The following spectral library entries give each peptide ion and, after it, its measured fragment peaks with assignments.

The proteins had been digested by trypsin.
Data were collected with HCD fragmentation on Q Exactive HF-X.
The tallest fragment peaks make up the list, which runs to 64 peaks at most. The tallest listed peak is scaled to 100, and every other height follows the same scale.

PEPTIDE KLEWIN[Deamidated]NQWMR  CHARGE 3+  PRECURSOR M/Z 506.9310
110.073	5	?
115.088	4	?
120.083	18	?
129.104	11	?
130.067	5	?
130.088	2	?
136.078	6	?
147.115	6	?
157.136	18	?
159.094	9	immonium W
175.121	16	y1
185.131	11	?
197.132	3	?
198.131	4	?
199.183	3	?
201.126	4	?
214.157	3	?
228.138	3	?
229.121	6	?
233.131	16	?
235.111	3	?
242.155	3	?
242.189	3	b2
256.169	4	?
260.200	3	?
261.127	4	?
306.163	16	y2
316.135	3	?
318.185	4	?
321.706	4	?
322.191	5	?
371.235	4	b3
394.188	3	?
446.909	59	?
466.264	3	?
479.276	4	?
488.295	3	?
492.245	22	y3
529.320	3	a4
534.275	4	?
539.800	53	?
549.323	3	?
557.316	11	b4
603.282	4	y4-NH3
612.820	3	?
615.392	3	?
620.304	5	y4
621.333	100	?
642.406	4	a5
661.348	6	?
669.860	96	?
670.401	4	b5
705.379	10	?
717.312	3	?
728.477	4	?
734.340	4	?
750.386	3	?
775.419	8	?
784.454	2	?
785.432	4	b6
815.325	5	?
832.352	4	y6-NH3
849.378	5	y6
899.478	4	b7
P(correct): 95%